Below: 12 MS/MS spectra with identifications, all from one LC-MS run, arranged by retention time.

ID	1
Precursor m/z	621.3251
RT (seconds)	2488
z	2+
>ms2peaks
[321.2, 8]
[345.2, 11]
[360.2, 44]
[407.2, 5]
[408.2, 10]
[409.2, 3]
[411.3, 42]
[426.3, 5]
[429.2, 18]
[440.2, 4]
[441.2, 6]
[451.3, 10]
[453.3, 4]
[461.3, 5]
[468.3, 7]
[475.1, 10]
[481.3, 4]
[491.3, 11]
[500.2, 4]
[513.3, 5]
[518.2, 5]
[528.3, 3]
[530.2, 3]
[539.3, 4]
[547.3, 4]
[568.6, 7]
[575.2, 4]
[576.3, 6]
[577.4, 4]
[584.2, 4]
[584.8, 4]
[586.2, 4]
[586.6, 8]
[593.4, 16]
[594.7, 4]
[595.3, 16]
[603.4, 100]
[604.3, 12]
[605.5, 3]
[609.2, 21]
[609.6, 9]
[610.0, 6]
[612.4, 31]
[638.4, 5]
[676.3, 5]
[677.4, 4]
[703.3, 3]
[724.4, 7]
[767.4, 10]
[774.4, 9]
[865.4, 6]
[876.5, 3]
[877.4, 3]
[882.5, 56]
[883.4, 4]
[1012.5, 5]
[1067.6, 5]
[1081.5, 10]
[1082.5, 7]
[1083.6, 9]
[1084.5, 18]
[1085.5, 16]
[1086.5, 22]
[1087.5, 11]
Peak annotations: y4 = 360.2, y5 = 475.1, y6 = 604.3, y7 = 703.3, y8 = 774.4, b1 = 468.3, b2 = 539.3, b3 = 638.4, b4 = 767.4, b5 = 882.5, b8 = 1067.6, y6-H2O = 586.2, a1 = 440.2, prec-H2O 2+ = 612.4, y6 isotope = 605.5, b5 isotope = 883.4
Call: (tmtpro)-YAVEDGGAR
Posterior probability: 0.99
Alternatives: none close
Molecular formula: C47[13C]7H85N13[15N]2O18; Bonds covered: 6 of 8

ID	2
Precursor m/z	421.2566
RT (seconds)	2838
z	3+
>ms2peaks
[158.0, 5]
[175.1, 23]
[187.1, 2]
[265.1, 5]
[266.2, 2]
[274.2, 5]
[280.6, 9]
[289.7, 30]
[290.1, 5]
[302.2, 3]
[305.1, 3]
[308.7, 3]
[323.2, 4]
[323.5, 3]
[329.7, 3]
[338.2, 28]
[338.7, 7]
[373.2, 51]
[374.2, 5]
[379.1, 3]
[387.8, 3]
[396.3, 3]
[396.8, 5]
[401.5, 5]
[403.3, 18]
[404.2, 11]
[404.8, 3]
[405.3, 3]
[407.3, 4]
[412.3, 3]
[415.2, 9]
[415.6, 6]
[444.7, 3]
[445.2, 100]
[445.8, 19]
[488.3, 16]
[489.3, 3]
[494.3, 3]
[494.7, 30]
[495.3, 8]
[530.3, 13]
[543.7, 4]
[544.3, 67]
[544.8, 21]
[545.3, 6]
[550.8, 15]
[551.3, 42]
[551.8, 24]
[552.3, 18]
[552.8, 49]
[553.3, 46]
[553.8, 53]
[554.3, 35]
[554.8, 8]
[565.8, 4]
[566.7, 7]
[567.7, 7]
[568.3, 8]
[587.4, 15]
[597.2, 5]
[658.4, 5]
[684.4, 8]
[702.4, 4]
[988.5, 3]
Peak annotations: y1 = 175.1, y2 = 274.2, y3 = 373.2, y3 2+ = 187.1, y4 = 488.3, y5 = 587.4, y6 = 702.4, b2 2+ = 280.6, b3 2+ = 338.2, b4 2+ = 387.8, b5 2+ = 445.2, b6 2+ = 494.7, b7 2+ = 544.3, y6-H2O = 684.4, b3-NH3 = 658.4, prec-H2O 3+ = 415.2, y3 isotope = 374.2, y4 isotope = 489.3
Call: (tmtpro)-VRDVDVVR
Posterior probability: 0.99
Alternatives: none close
Molecular formula: C48[13C]7H97N15[15N]2O16; Bonds covered: 6 of 7

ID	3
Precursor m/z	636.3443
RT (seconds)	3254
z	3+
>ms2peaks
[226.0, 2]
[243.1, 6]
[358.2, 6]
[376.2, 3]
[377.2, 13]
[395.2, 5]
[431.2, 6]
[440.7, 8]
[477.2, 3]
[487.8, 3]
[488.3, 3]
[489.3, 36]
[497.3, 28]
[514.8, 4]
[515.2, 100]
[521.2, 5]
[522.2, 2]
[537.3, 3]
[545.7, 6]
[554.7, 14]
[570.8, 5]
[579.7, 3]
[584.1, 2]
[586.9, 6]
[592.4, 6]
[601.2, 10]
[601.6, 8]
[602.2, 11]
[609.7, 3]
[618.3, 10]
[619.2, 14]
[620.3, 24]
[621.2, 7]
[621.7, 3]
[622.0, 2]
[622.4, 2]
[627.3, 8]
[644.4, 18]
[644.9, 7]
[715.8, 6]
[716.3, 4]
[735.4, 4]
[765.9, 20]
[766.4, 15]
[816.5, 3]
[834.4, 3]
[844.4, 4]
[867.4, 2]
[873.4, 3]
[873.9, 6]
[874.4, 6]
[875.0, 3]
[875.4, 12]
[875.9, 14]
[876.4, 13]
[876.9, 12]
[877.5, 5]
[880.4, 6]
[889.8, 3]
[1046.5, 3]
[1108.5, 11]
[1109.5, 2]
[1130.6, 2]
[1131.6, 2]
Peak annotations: y3 = 377.2, y6 = 620.3, y7 = 735.4, y8 = 834.4, y10 = 1046.5, y13 2+ = 715.8, b2 = 477.2, b8 2+ = 586.9, b9 2+ = 644.4, b12 2+ = 765.9, y6-H2O = 602.2, b5-NH3 = 844.4, y10-H2O 2+ or y10-NH3 2+ = 515.2, y6 isotope = 621.2
Call: (tmtpro)-GDRVEIVVDAGDTTR
Posterior probability: 0.99
Alternatives: none close
Molecular formula: C73[13C]7H136N22[15N]2O29; Bonds covered: 6 of 14

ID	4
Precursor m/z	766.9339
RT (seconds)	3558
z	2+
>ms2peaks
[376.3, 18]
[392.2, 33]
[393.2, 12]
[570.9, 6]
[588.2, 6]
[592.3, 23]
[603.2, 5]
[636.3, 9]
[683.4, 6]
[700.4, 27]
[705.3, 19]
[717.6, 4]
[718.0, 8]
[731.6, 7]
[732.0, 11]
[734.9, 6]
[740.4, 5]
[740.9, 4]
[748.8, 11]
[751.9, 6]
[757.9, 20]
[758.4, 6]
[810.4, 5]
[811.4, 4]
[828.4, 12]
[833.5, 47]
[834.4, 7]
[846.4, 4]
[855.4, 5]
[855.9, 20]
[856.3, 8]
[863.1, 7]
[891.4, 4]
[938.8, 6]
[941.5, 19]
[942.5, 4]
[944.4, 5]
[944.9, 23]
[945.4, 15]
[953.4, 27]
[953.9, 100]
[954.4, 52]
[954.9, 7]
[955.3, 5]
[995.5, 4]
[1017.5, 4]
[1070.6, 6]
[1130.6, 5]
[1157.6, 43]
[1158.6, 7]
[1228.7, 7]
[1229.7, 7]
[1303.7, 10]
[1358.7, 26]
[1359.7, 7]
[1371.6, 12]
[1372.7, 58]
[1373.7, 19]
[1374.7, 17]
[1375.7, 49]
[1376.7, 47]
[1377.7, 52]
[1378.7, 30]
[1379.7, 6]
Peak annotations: y6 = 700.4, y7 = 828.4, y8 = 941.5, y9 = 1070.6, y10 = 1157.6, b1 = 376.3, b3 = 592.3, b4 = 705.3, b5 = 833.5, b7 = 1017.5, b8 = 1130.6, b9 = 1229.7, b10 = 1358.7, y6-NH3 = 683.4, y7-H2O = 810.4, prec-H2O 2+ = 757.9, b5 isotope = 834.4, y8 isotope = 942.5, y10 isotope = 1158.6, b10 isotope = 1359.7
Call: (tmtpro)-ASEIQPSLVER
Posterior probability: 0.99
Alternatives: none close
Molecular formula: C60[13C]7H114N16[15N]2O22; Bonds covered: 9 of 10

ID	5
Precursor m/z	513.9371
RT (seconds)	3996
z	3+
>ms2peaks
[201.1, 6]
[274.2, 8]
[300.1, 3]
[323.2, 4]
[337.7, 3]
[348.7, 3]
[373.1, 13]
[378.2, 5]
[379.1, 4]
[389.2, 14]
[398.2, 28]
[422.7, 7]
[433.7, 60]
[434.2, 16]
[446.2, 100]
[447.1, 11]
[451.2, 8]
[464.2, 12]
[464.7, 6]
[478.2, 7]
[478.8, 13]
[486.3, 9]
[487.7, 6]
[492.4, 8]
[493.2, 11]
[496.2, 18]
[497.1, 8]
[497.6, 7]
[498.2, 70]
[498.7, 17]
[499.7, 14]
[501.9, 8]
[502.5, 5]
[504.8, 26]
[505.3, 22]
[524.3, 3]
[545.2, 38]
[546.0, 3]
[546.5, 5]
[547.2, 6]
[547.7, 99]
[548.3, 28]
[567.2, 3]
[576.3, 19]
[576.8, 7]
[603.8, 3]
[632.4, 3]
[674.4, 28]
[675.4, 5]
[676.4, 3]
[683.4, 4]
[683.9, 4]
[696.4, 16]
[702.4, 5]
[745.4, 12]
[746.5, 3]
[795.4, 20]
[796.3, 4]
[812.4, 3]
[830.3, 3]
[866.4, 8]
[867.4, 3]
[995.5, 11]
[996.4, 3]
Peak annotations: y2 = 274.2, y3 = 389.2, y4 = 446.2, y5 = 545.2, y6 = 674.4, y6 2+ = 337.7, y7 = 745.4, y7 2+ = 373.1, y8 2+ = 422.7, b3 = 696.4, b4 = 795.4, b4 2+ = 398.2, b5 = 866.4, b5 2+ = 433.7, b6 = 995.5, b6 2+ = 498.2, b7 2+ = 547.7, b8 2+ = 576.3, b10 2+ = 683.4, y4 isotope = 447.1, y6 isotope = 675.4, y7 isotope = 746.5, b4 isotope = 796.3, b5 isotope = 867.4, b6 isotope = 996.4
Call: (tmtpro)-DFEVAEVGDVR
Posterior probability: 0.99
Alternatives: none close
Molecular formula: C61[13C]7H107N15[15N]2O23; Bonds covered: 8 of 10

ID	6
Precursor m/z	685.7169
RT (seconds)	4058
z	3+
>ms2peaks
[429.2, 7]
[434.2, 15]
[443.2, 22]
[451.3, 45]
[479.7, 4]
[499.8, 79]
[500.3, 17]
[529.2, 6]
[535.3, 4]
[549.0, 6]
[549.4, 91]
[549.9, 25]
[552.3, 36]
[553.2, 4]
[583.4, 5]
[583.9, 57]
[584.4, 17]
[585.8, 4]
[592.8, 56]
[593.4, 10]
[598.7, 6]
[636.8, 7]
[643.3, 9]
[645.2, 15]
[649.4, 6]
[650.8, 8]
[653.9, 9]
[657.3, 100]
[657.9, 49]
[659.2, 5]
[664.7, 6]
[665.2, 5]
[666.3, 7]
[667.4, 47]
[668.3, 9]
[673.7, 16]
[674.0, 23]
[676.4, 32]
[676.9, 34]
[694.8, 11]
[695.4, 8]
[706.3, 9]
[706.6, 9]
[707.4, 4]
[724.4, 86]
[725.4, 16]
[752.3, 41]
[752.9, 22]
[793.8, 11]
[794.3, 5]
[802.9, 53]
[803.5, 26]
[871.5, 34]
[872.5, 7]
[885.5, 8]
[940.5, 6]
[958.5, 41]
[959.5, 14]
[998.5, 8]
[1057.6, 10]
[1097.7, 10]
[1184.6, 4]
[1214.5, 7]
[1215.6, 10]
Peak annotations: y1 = 451.3, y2 = 552.3, y3 = 667.4, y4 = 724.4, y5 = 871.5, y6 = 958.5, y6 2+ = 479.7, y7 = 1057.6, y7 2+ = 529.2, y8 2+ = 585.8, b6 = 885.5, b6 2+ = 443.2, b7 = 998.5, b7 2+ = 499.8, b8 = 1097.7, b8 2+ = 549.4, b9 = 1184.6, b9 2+ = 592.8, b10 2+ = 666.3, b11 2+ = 694.8, b12 2+ = 752.3, b13 2+ = 802.9, y2-NH3 = 535.3, y3-H2O = 649.4, y6-H2O = 940.5, b9-H2O 2+ = 583.9, b10-H2O 2+ = 657.3, y2 isotope = 553.2, y3 isotope = 668.3, y4 isotope = 725.4, y5 isotope = 872.5, y6 isotope = 959.5
Call: (tmtpro)-HAEGSVLVSFGDTK(tmtpro)
Posterior probability: 0.99
Alternatives: none close
Molecular formula: C79[13C]14H149N19[15N]4O28; Bonds covered: 8 of 13

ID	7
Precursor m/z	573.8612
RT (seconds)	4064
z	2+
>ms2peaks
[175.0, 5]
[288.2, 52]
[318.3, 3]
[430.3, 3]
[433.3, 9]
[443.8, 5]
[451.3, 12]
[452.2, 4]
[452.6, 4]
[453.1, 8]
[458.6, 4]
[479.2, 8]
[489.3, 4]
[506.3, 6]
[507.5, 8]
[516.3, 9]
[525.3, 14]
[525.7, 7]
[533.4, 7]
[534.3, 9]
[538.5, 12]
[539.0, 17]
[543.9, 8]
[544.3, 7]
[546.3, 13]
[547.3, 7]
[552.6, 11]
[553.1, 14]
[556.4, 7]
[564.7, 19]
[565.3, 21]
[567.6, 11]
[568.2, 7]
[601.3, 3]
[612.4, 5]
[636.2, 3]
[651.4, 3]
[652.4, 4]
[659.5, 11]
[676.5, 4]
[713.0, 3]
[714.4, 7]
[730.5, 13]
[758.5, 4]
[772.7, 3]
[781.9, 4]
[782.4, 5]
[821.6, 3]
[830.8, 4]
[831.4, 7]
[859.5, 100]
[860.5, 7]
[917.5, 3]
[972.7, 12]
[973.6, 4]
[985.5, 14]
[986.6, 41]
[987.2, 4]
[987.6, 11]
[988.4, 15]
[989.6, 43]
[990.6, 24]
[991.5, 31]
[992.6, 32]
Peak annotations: y1 = 175.0, y2 = 288.2, y5 = 601.3, y6 = 714.4, b1 = 433.3, b2 = 546.3, b3 = 659.5, b4 = 730.5, b5 = 859.5, b6 = 972.7, prec-H2O 2+ = 564.7, b5 isotope = 860.5, b6 isotope = 973.6
Call: (tmtpro)-QIIAELR
Posterior probability: 0.99
Alternatives: none close
Molecular formula: C45[13C]7H92N12[15N]2O14; Bonds covered: 6 of 6

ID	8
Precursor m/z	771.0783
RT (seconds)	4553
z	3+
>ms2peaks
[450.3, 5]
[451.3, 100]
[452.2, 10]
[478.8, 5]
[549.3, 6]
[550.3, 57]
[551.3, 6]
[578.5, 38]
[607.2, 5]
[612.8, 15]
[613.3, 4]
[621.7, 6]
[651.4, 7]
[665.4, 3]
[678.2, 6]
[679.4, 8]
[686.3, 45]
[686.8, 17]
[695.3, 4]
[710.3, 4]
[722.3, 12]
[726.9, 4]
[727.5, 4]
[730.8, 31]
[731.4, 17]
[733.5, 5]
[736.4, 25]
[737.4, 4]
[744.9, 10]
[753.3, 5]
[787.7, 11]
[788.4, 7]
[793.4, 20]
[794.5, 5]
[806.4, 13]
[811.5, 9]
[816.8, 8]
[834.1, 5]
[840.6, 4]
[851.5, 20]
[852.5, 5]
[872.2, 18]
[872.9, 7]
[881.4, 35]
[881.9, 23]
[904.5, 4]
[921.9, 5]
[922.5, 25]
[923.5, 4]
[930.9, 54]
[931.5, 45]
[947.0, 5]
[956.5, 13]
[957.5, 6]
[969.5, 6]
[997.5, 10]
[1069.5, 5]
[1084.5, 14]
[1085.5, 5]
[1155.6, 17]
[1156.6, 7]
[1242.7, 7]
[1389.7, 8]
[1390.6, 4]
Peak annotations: y1 = 451.3, y2 = 550.3, y3 = 679.4, y4 = 736.4, y5 = 851.5, y6 = 922.5, y7 = 1069.5, b3 = 651.4, b4 = 722.3, b5 = 793.4, b6 = 956.5, b7 = 1084.5, b8 = 1155.6, b8 2+ = 578.5, b9 = 1242.7, b9 2+ = 621.7, b10 = 1389.7, b10 2+ = 695.3, b11 2+ = 730.8, b12 2+ = 788.4, b13 2+ = 816.8, b14 2+ = 881.4, b15 2+ = 930.9, b9-H2O 2+ = 612.8, b10-H2O 2+ = 686.3, b15-H2O 2+ = 921.9, y1 isotope = 452.2, y2 isotope = 551.3, y4 isotope = 737.4, b5 isotope = 794.5, y5 isotope = 852.5, y6 isotope = 923.5, b6 isotope = 957.5, b7 isotope = 1085.5, b10 isotope = 1390.6
Call: (tmtpro)-AQFAAYQASFADGEVK(tmtpro)
Posterior probability: 0.99
Alternatives: none close
Molecular formula: C93[13C]14H161N21[15N]4O31; Bonds covered: 13 of 15

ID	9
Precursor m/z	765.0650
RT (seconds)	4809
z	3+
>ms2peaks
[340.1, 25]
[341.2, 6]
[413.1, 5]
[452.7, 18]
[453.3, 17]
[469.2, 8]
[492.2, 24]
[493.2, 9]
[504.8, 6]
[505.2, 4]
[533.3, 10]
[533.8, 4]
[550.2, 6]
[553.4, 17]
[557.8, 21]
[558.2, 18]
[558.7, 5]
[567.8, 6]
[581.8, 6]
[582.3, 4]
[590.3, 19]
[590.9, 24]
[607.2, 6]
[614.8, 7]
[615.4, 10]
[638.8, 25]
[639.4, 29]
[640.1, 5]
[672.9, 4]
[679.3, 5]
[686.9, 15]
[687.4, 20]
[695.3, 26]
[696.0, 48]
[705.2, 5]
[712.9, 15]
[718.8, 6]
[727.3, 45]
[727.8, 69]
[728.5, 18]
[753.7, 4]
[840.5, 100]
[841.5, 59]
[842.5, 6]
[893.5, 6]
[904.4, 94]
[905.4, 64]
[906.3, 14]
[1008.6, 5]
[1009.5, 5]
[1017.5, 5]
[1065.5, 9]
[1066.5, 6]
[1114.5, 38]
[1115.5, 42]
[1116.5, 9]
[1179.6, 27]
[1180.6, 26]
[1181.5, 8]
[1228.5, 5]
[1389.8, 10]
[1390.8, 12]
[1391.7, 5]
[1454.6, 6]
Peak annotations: y4 = 492.2, y5 = 607.2, y6 2+ = 340.1, y8 = 904.4, y8 2+ = 452.7, y9 = 1017.5, y10 = 1114.5, y10 2+ = 557.8, y11 = 1228.5, y11 2+ = 614.8, y13 2+ = 679.3, y14 2+ = 727.8, b5 = 840.5, b7 = 1008.6, b7 2+ = 504.8, b8 = 1065.5, b8 2+ = 533.3, b9 = 1179.6, b10 2+ = 638.8, b11 = 1389.8, b11 2+ = 695.3, b9 2+ or y5-NH3 = 590.3, b5 isotope = 841.5, y8 isotope = 905.4, b8 isotope = 1066.5
Call: (tmtpro)-TSSFLPAGNPLPEADPYGR
Posterior probability: 0.99
Alternatives: none close
Molecular formula: C97[13C]7H158N24[15N]2O32; Bonds covered: 10 of 18

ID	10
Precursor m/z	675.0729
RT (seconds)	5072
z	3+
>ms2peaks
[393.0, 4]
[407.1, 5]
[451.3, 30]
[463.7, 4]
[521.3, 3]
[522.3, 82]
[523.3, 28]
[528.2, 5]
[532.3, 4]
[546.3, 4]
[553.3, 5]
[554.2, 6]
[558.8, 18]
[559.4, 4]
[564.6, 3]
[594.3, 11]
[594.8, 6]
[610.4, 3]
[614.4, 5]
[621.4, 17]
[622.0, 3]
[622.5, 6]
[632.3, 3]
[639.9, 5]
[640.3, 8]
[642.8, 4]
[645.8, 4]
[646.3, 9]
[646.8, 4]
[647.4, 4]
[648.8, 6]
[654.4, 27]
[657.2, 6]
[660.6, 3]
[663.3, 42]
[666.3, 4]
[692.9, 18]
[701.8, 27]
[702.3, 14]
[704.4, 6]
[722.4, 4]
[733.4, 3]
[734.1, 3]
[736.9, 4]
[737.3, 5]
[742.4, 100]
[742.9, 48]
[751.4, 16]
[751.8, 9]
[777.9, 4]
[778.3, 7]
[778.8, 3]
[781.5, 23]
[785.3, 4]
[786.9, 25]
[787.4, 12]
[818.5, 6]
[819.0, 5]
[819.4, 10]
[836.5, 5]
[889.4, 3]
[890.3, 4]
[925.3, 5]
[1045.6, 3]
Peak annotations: y1 = 451.3, y2 = 522.3, y3 = 621.4, y4 = 722.4, y5 = 836.5, b8 = 1045.6, b9 2+ = 558.8, b10 2+ = 594.3, b12 2+ = 701.8, b13 2+ = 751.4, b14 2+ = 786.9, y4-H2O = 704.4, y5-H2O = 818.5, y5-NH3 = 819.4, b12-H2O 2+ = 692.9, b13-H2O 2+ = 742.4
Call: (tmtpro)-GLAESLGLAANTVAK(tmtpro)
Posterior probability: 0.99
Alternatives: none close
Molecular formula: C77[13C]14H157N19[15N]4O27; Bonds covered: 7 of 14

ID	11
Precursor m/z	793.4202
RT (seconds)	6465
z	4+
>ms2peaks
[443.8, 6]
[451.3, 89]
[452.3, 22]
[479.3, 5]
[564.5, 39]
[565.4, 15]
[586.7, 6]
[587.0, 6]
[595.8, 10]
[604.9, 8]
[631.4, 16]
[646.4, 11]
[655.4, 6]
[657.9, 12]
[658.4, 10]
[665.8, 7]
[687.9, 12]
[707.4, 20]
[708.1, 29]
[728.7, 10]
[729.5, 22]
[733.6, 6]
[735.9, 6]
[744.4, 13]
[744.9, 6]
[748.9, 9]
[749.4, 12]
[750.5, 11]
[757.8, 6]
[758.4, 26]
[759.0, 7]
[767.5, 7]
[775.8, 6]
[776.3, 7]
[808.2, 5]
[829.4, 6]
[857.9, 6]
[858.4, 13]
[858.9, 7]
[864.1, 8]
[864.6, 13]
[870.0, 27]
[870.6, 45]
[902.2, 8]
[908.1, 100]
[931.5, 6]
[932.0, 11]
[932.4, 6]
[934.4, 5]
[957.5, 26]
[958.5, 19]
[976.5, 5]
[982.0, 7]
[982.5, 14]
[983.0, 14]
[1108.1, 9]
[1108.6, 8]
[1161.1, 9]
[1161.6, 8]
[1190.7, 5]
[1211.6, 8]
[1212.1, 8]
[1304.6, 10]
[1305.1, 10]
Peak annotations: y1 = 451.3, y2 = 564.5, y8 2+ = 604.9, y9 2+ = 655.4, b6 = 957.5, b11 2+ = 758.4, b13 2+ = 857.9, b14 2+ = 932.0, b15 2+ = 982.5, y8-H2O = 1190.7, y13-H2O 2+ = 870.6, b11-H2O 2+ = 748.9, y1 isotope = 452.3, y2 isotope = 565.4, b6 isotope = 958.5
Call: (tmtpro)-DFTFAAPLFVTAEFTNNETGEIK(tmtpro)
Posterior probability: 0.90
Alternatives: none close
Molecular formula: C134[13C]14H222N28[15N]4O44; Bonds covered: 7 of 22

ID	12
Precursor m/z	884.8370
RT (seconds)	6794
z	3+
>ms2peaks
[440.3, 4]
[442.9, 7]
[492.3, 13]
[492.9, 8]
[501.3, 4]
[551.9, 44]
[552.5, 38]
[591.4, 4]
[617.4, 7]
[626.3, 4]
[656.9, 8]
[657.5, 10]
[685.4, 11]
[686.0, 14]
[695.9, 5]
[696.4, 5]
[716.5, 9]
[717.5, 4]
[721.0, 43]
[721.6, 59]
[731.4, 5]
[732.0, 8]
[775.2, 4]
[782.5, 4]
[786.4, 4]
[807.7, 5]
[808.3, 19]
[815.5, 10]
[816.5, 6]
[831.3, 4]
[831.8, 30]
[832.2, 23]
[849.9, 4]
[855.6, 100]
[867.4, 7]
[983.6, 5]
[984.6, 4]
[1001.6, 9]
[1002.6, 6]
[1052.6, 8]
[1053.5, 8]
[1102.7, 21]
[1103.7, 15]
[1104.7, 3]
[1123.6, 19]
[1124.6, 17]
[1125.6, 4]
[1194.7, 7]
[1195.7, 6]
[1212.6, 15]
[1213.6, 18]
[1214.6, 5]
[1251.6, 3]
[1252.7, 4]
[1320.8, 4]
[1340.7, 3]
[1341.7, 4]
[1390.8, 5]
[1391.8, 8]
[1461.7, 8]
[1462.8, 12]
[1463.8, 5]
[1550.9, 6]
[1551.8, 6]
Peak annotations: y12 = 1212.6, y14 = 1340.7, y16 = 1550.9, b4 = 617.4, b5 = 716.5, b6 = 815.5, b9 = 1102.7, b9 2+ = 551.9, b11 2+ = 656.9, b12 2+ = 685.4, b13 2+ = 721.0, b8 or y10 = 1001.6, b5 isotope = 717.5, b6 isotope = 816.5, b9 isotope = 1103.7, y16 isotope = 1551.8
Call: (tmtpro)-AGLAVVSVTPLGAPNPLSMIEVAAA
Posterior probability: 0.90
Alternatives: none close
Molecular formula: C113[13C]7H203N27[15N]2O35S; Bonds covered: 7 of 24

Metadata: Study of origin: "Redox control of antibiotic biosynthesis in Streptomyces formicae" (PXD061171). The origin of the sample is Streptomyces formicae. The sample: material: whole-cell biomass; medium: SFM agar; time: 5 days growth. Peptides were generated by digestion with trypsin. Mass spectrometer: Orbitrap Eclipse. Fragmentation method: CID. Expect fragment mass errors of up to 0.5 m/z.